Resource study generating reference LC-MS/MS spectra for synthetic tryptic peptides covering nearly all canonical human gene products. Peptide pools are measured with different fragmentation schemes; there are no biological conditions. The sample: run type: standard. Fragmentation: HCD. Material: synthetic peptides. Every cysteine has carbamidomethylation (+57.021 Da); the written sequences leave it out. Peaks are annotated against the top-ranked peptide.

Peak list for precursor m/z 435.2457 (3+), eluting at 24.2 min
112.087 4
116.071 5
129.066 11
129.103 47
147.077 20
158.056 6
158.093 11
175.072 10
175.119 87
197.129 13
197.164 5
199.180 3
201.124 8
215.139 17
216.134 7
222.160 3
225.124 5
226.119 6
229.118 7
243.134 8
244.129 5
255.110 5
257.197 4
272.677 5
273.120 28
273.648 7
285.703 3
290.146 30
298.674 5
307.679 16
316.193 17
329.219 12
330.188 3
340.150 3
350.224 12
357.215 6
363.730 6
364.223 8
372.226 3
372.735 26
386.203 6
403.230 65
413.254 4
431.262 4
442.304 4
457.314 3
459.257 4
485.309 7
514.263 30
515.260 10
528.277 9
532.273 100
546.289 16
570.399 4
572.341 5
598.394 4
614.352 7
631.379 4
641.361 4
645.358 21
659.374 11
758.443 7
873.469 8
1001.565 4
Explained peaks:
112.087 → Imm-R-NH3
147.077 → a2
158.093 → y1-NH3
175.072 → b2
175.119 → y1
201.124 → internal DL-CO
215.139 → internal LE-CO
216.134 → b4++
225.124 → internal LE-H2O
229.118 → internal DL
243.134 → internal LE
244.129 → internal KD
257.197 → internal KK
273.120 → y2-NH3
273.648 → b5++
290.146 → y2
330.188 → b6++
357.215 → internal KDL
372.226 → internal KKD
386.203 → y3-NH3
403.230 → y3
413.254 → b4-H2O
431.262 → b4
459.257 → internal SKKD
485.309 → internal KKDL
514.263 → y4-H2O
528.277 → b5-H2O
532.273 → y4
546.289 → b5
631.379 → a6
641.361 → b6-H2O
645.358 → y5
659.374 → b6
758.443 → y6
873.469 → y7
1001.565 → y8
Plausible peptides:
#1 SSKKDLLEIDR (prob. 99%)
Mods: none; Molecular formula: C55H98N16O20; Precursor mass error: +0.7 ppm; Share of listed intensity explained: 69%; Backbone bonds with an ion: 9 of 10